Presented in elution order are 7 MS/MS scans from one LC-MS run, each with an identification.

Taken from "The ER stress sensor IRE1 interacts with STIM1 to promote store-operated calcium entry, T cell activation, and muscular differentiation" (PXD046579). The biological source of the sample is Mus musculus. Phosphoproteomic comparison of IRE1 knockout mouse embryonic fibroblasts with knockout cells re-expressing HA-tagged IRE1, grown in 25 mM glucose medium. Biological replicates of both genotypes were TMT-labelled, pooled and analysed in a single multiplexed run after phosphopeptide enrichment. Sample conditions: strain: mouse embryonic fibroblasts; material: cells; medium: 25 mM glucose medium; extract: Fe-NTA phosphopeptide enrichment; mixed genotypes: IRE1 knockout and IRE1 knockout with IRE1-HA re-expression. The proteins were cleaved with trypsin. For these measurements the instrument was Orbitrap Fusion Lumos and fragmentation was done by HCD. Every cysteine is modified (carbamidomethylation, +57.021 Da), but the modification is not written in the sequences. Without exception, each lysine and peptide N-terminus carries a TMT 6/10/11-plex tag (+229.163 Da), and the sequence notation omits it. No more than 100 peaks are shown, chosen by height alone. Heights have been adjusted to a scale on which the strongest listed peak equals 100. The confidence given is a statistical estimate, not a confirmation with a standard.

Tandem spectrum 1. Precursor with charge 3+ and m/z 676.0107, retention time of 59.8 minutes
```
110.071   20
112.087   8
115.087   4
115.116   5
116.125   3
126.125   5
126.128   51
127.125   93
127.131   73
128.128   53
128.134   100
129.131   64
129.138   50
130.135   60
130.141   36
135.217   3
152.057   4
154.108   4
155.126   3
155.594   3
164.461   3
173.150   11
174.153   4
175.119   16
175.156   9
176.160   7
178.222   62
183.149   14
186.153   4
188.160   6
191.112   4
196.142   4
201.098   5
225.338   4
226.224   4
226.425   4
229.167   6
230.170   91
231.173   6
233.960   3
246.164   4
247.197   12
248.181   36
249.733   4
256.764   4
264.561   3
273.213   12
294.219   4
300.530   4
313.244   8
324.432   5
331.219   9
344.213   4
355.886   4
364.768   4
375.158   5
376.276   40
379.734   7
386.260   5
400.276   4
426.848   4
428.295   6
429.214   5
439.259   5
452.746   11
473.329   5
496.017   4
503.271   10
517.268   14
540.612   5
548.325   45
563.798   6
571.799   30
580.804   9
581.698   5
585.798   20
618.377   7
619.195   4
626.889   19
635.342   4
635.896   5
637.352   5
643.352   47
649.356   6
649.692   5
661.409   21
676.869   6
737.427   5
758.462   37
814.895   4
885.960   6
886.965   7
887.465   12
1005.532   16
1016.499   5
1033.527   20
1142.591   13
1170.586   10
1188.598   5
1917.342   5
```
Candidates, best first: {"TRYGS[Phospho]QEHPIGDK": "95%"}
Labelled peaks: imm. H = 110.071; imm. R-NH3 = 112.087; tag reporter = 126.125; tag reporter = 126.128; tag reporter = 127.125; tag reporter = 127.131; tag reporter = 128.128; tag reporter = 128.134; tag reporter = 129.131; tag reporter = 129.138; tag reporter = 130.135; tag reporter = 130.141; whole tag = 230.170; whole tag M+1 = 231.173; b1+ = 331.219; y1+ = 376.276; y5++ = 379.734; y6-H2O++ = 439.259; b6-H3PO4++ = 452.746; b7-H3PO4++ = 517.268; y3+ = 548.325; b8-H3PO4++ = 585.798; p-H3PO4+++ = 643.352; y4+ = 661.409; y5+ = 758.462; b7-H3PO4+ = 1033.527; b8-H3PO4+ = 1170.586

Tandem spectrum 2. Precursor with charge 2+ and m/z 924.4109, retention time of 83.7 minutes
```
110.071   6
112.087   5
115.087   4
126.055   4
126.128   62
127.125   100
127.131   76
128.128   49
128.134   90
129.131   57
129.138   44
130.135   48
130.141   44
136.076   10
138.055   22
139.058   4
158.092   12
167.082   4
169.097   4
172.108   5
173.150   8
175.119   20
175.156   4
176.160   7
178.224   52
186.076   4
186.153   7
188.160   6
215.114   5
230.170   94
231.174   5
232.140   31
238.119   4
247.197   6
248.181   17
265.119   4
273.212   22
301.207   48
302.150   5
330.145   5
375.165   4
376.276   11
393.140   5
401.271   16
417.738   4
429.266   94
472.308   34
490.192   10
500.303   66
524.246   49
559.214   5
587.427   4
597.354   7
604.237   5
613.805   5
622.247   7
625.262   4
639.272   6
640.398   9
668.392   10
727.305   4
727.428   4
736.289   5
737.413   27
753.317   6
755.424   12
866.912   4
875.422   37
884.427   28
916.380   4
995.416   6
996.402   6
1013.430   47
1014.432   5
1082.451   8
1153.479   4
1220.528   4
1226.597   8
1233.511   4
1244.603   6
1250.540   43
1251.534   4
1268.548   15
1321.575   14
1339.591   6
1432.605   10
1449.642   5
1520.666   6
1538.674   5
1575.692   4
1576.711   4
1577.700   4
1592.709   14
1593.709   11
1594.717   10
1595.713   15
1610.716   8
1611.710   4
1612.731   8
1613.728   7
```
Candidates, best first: {"AQAPAS[Phospho]PYNDYEGR": "99%"}
Labelled peaks: imm. R-NH3 = 112.087; tag reporter = 126.128; tag reporter = 127.125; tag reporter = 127.131; tag reporter = 128.128; tag reporter = 128.134; tag reporter = 129.131; tag reporter = 129.138; tag reporter = 130.135; tag reporter = 130.141; imm. Y = 136.076; y1-NH3+ = 158.092; internal AP = 169.097; y1+ = 175.119; y2-NH3+ = 215.114; whole tag = 230.170; whole tag M+1 = 231.174; y2+ = 232.140; a1+ = 273.212; b1+ = 301.207; internal PYN = 375.165; internal YND = 393.140; a2+ = 401.271; b2+ = 429.266; a3+ = 472.308; internal PYND = 490.192; b3+ = 500.303; y4+ = 524.246; b4+ = 597.354; y5-NH3+ = 622.247; y5+ = 639.272; a5+ = 640.398; b5+ = 668.392; y6-NH3+ = 736.289; b6-H3PO4+ = 737.413; y6+ = 753.317; p-H3PO4++ = 875.422; y7+ = 916.380; y8-H2O+ = 995.416; y8-NH3+ = 996.402; y8+ = 1013.430; y8+ M+1 = 1014.432; y9-H3PO4+ = 1082.451; b10-H3PO4+ = 1226.597; y11-H3PO4+ = 1250.540; y11-H3PO4+ M+1 = 1251.534; y12-H3PO4+ = 1321.575; y13-H3PO4+ = 1449.642

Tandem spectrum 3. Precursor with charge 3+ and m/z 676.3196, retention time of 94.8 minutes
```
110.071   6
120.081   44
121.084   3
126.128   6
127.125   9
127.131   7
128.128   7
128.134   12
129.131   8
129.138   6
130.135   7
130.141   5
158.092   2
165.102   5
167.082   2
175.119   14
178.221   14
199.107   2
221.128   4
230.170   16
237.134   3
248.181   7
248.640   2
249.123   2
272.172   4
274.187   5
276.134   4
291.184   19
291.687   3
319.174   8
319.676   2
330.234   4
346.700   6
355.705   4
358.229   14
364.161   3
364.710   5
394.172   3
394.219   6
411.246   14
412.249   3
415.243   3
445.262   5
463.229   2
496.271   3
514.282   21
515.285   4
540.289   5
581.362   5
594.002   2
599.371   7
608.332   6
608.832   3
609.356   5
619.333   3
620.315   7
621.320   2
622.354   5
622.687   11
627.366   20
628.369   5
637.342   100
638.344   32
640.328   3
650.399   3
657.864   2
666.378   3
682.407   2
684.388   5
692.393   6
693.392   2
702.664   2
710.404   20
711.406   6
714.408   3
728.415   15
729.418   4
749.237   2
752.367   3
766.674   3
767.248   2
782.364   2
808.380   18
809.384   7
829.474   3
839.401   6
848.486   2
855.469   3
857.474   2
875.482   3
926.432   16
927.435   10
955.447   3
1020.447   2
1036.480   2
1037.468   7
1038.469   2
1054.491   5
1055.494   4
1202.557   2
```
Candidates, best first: {"QSS[Phospho]LTFQSSDPEHVR": "98%"}
Labelled peaks: imm. H = 110.071; imm. F = 120.081; imm. F M+1 = 121.084; tag reporter = 126.128; tag reporter = 127.125; tag reporter = 127.131; tag reporter = 128.128; tag reporter = 128.134; tag reporter = 129.131; tag reporter = 129.138; tag reporter = 130.135; tag reporter = 130.141; y1-NH3+ = 158.092; y1+ = 175.119; internal TF-CO = 221.128; whole tag = 230.170; internal HV = 237.134; internal TF = 249.123; y2+ = 274.187; internal FQ = 276.134; y5++ = 319.174; y5++ M+1 = 319.676; a1+ = 330.234; b1+ = 358.229; internal PEH = 364.161; y3-NH3+ = 394.219; y3+ = 411.246; y3+ M+1 = 412.249; b2+ = 445.262; internal PEHV = 463.229; b3-H3PO4+ = 514.282; b3-H3PO4+ M+1 = 515.285; y4+ = 540.289; y5-H2O+ = 619.333; y5-NH3+ = 620.315; y5-NH3+ M+1 = 621.320; b4-H3PO4+ = 627.366; b4-H3PO4+ M+1 = 628.369; y5+ = 637.342; y5+ M+1 = 638.344; b5-H3PO4+ = 728.415; b5-H3PO4+ M+1 = 729.418; y6+ = 752.367; b5-H2O+ = 808.380; b5-H2O+ M+1 = 809.384; y7+ = 839.401; b6-H3PO4+ = 875.482; y8+ = 926.432; y8+ M+1 = 927.435; b6-H2O+ = 955.447; y9-H2O+ = 1036.480; y9-NH3+ = 1037.468; y9-NH3+ M+1 = 1038.469; y9+ = 1054.491; y9+ M+1 = 1055.494

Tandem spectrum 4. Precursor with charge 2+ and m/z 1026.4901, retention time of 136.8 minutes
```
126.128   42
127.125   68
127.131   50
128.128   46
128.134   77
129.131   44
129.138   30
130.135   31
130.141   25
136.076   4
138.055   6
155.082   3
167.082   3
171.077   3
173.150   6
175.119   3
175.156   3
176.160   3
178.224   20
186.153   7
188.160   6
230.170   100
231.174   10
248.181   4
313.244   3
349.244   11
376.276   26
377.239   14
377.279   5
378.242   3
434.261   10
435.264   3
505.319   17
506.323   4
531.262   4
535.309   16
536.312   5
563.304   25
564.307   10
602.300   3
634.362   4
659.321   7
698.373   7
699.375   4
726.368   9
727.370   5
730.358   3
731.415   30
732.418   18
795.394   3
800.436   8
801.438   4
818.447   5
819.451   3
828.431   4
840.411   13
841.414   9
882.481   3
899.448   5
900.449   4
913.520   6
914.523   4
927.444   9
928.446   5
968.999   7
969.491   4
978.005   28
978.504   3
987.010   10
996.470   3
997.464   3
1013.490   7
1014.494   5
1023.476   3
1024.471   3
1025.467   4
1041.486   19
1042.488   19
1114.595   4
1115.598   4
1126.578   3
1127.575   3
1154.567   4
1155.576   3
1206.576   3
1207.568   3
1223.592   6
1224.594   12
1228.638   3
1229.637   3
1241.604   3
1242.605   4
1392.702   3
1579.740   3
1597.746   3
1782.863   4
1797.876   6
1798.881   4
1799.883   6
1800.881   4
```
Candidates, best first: {"FGEYNSNIS[Phospho]PEEK": "99%"}
Labelled peaks: tag reporter = 126.128; tag reporter = 127.125; tag reporter = 127.131; tag reporter = 128.128; tag reporter = 128.134; tag reporter = 129.131; tag reporter = 129.138; tag reporter = 130.135; tag reporter = 130.141; imm. Y = 136.076; whole tag = 230.170; whole tag M+1 = 231.174; a1+ = 349.244; y1+ = 376.276; b1+ = 377.239; y1+ M+1 = 377.279; b1+ M+1 = 378.242; b2+ = 434.261; b2+ M+1 = 435.264; y2+ = 505.319; y2+ M+1 = 506.323; a3+ = 535.309; a3+ M+1 = 536.312; b3+ = 563.304; b3+ M+1 = 564.307; y3+ = 634.362; a4+ = 698.373; a4+ M+1 = 699.375; b4+ = 726.368; b4+ M+1 = 727.370; y4+ = 731.415; y4+ M+1 = 732.418; y5-H3PO4+ = 800.436; y5-H3PO4+ M+1 = 801.438; b5+ = 840.411; b5+ M+1 = 841.414; a6+ = 899.448; a6+ M+1 = 900.449; y6-H3PO4+ = 913.520; y6-H3PO4+ M+1 = 914.523; b6+ = 927.444; b6+ M+1 = 928.446; a7+ = 1013.490; a7+ M+1 = 1014.494; b7-H2O+ = 1023.476; b7-H2O+ M+1 = 1024.471; b7-H2O+ M+2 = 1025.467; b7+ = 1041.486; b7+ M+1 = 1042.488; y8-H3PO4+ = 1114.595; y8-H3PO4+ M+1 = 1115.598; a8+ = 1126.578; a8+ M+1 = 1127.575; b8+ = 1154.567; b8+ M+1 = 1155.576; b9-H3PO4+ = 1223.592; y9-H3PO4+ = 1228.638; y9-H3PO4+ M+1 = 1229.637

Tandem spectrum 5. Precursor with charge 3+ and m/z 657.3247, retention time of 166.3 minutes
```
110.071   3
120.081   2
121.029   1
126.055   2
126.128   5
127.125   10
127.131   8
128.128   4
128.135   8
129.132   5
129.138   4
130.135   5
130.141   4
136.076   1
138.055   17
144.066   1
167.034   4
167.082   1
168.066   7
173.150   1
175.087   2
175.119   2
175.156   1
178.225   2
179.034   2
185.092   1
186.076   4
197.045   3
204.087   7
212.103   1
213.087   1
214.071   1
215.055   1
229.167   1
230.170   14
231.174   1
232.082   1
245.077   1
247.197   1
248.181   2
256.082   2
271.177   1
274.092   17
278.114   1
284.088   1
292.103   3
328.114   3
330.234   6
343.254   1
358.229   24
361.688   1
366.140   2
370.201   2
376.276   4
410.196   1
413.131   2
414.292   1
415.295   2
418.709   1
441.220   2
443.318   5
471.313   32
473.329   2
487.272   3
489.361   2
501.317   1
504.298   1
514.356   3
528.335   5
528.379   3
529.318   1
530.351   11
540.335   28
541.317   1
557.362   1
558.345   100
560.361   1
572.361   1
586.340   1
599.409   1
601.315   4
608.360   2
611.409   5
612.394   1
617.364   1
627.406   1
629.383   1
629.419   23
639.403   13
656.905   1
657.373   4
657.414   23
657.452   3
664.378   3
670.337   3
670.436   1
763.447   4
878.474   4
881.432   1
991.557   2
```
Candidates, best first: {"QENS[Phospho]PNLDVYNVIR": "90%"}
Labelled peaks: tag reporter = 126.128; tag reporter = 127.125; tag reporter = 127.131; tag reporter = 128.128; tag reporter = 128.135; tag reporter = 129.132; tag reporter = 129.138; tag reporter = 130.135; tag reporter = 130.141; imm. Y = 136.076; y1+ = 175.119; whole tag = 230.170; whole tag M+1 = 231.174; y2-NH3+ = 271.177; a1+ = 330.234; b1+ = 358.229; b2+ = 487.272; y4+ = 501.317; b3+ = 601.315; y5+ = 664.378; b4-H3PO4+ = 670.337; y6+ = 763.447; y7+ = 878.474; b6-H3PO4+ = 881.432; y8+ = 991.557

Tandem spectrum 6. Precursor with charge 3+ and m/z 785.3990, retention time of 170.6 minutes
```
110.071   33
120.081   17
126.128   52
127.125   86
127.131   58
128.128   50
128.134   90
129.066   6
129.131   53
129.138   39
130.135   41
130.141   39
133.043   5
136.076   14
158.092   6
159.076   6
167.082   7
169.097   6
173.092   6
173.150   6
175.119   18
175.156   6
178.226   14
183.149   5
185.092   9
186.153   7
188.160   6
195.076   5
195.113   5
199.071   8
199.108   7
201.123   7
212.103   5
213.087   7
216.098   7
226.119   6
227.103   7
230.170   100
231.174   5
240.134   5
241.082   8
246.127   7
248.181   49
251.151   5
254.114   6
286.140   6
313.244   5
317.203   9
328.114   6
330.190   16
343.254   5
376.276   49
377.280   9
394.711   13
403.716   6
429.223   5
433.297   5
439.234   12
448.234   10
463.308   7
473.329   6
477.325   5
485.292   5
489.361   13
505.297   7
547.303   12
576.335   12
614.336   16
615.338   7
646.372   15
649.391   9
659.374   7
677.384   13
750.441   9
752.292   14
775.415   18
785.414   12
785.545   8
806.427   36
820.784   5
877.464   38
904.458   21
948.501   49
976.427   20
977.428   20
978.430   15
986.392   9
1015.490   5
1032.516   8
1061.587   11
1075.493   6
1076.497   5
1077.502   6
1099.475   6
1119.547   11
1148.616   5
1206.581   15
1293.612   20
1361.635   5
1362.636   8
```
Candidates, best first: {"FQATEAALSSSQEEVVCLR": "99%"}
Labelled peaks: imm. F = 120.081; tag reporter = 126.128; tag reporter = 127.125; tag reporter = 127.131; tag reporter = 128.128; tag reporter = 128.134; tag reporter = 129.131; tag reporter = 129.138; tag reporter = 130.135; tag reporter = 130.141; imm. C(cam) = 133.043; y1-NH3+ = 158.092; y1+ = 175.119; whole tag = 230.170; whole tag M+1 = 231.174; y3+ = 448.234; b2+ = 505.297; y4+ = 547.303; b3+ = 576.335; y5+ = 646.372; a4+ = 649.391; b4-H2O+ = 659.374; b4+ = 677.384; y6+ = 775.415; b5+ = 806.427; b6+ = 877.464; y7+ = 904.458; b7+ = 948.501; y8-NH3+ = 1015.490; y8+ = 1032.516; b8+ = 1061.587; y9+ = 1119.547; b9+ = 1148.616; y10+ = 1206.581; y11+ = 1293.612

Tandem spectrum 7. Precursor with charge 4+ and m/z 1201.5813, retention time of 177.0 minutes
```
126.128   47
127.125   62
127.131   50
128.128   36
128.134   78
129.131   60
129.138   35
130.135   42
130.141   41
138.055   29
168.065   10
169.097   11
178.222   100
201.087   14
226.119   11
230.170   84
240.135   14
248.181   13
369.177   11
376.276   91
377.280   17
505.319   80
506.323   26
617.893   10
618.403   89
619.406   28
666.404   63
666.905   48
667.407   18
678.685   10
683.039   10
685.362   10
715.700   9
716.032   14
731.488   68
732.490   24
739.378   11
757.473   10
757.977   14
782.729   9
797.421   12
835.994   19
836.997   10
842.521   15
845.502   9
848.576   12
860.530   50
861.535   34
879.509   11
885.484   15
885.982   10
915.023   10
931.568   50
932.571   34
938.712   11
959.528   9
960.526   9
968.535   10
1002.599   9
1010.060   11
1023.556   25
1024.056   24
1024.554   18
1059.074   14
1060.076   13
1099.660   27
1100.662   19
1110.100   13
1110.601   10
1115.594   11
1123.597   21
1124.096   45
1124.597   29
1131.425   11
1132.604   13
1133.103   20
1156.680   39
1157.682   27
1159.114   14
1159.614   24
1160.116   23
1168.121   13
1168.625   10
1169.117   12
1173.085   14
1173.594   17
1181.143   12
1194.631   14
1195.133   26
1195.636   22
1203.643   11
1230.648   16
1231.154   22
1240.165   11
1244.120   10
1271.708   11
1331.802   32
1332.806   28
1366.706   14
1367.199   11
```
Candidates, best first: {"FKRPQFS[Phospho]PIESCQAEAAAASNGTGDEEDDGPAAELLEK": "99%"}
Labelled peaks: tag reporter = 126.128; tag reporter = 127.125; tag reporter = 127.131; tag reporter = 128.128; tag reporter = 128.134; tag reporter = 129.131; tag reporter = 129.138; tag reporter = 130.135; tag reporter = 130.141; internal PA = 169.097; internal AE = 201.087; internal PQ = 226.119; whole tag = 230.170; internal PAA = 240.135; internal PAAE = 369.177; y1+ = 376.276; y1+ M+1 = 377.280; y2+ = 505.319; y2+ M+1 = 506.323; y3+ = 618.403; y3+ M+1 = 619.406; b7-H3PO4++ = 666.404; b7-H3PO4++ M+1 = 666.905; b7-H3PO4++ M+2 = 667.407; y11-NH3++ = 685.362; y4+ = 731.488; y4+ M+1 = 732.490; b10-H3PO4++ = 835.994; y5-H2O+ = 842.521; y5+ = 860.530; y5+ M+1 = 861.535; b11-H3PO4++ = 879.509; y6+ = 931.568; y6+ M+1 = 932.571; b12-H3PO4++ = 959.528; y7+ = 1002.599; b13-H3PO4++ = 1023.556; b13-H3PO4++ M+1 = 1024.056; b13-H3PO4++ M+2 = 1024.554; b14-H3PO4++ = 1059.074; y8+ = 1099.660; y8+ M+1 = 1100.662; b15-H3PO4++ = 1123.597; b15-H3PO4++ M+1 = 1124.096; b15-H3PO4++ M+2 = 1124.597; y9+ = 1156.680; y9+ M+1 = 1157.682; b16-H3PO4++ = 1159.114; b16-H3PO4++ M+1 = 1159.614; b16-H3PO4++ M+2 = 1160.116; b17-H3PO4++ = 1194.631; b17-H3PO4++ M+1 = 1195.133; b17-H3PO4++ M+2 = 1195.636; y10+ = 1271.708; b7-H3PO4+ = 1331.802; b7-H3PO4+ M+1 = 1332.806